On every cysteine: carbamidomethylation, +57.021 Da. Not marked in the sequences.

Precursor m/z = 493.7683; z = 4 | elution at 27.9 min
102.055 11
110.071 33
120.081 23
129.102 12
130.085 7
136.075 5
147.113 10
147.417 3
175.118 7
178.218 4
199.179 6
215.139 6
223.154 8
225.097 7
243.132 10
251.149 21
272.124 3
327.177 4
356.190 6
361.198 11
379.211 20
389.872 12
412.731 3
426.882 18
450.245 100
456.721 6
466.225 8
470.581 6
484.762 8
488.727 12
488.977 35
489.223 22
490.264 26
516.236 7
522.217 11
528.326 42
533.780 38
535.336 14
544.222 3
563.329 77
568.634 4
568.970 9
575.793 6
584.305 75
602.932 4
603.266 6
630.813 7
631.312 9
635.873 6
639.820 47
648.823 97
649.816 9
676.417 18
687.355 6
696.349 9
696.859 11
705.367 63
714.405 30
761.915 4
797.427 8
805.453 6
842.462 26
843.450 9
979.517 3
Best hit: HLQALLETSHQWPKQR (confidence 99%)
Monoisotopic mass: 1971.0439 Da | Precursor error: +0.1 ppm | Share of listed intensity explained: 75% | Cleavages seen: 12 of 15 | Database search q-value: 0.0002 | Measured neutral mass: 1971.044 Da | Order not fixed by the main ion series: H1-L2, P13-Q15
Ions assigned: y1 +R at 175.118 | y4 +PKQ at 528.326 | y5 +W at 714.405 | y6 +Q at 842.462 | y7 +H at 979.517 | y7^2 at 490.264 | y7^3 at 327.177 | y8^2 +S at 533.780 | y8^3 at 356.190 | y9^2 +T at 584.305 | y9^3 at 389.872 | y10^2 +E at 648.823 | y11^2 +L at 705.367 | y11^3 at 470.581 | y12^2 +L at 761.915 | y13^2 +A at 797.427 | b2 +HL at 251.149 | b3 +Q at 379.211 | b4 +A at 450.245 | b5 +L at 563.329 | b6 +L at 676.417 | b7 +E at 805.453 | y9-NH3^2 at 575.793 | y10-H2O^2 at 639.820 | y11-NH3^2 at 696.859 | b3-H2O at 361.198 | a2 at 223.154 | a5 at 535.336 | int. LE-CO at 215.139 | int. SH at 225.097 | int. LE at 243.132 | imm E at 102.055 | imm H at 110.071

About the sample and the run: Mass spectrometer Orbitrap Fusion ETD, fragmentation HCD. These are synthetic peptides, not a digest.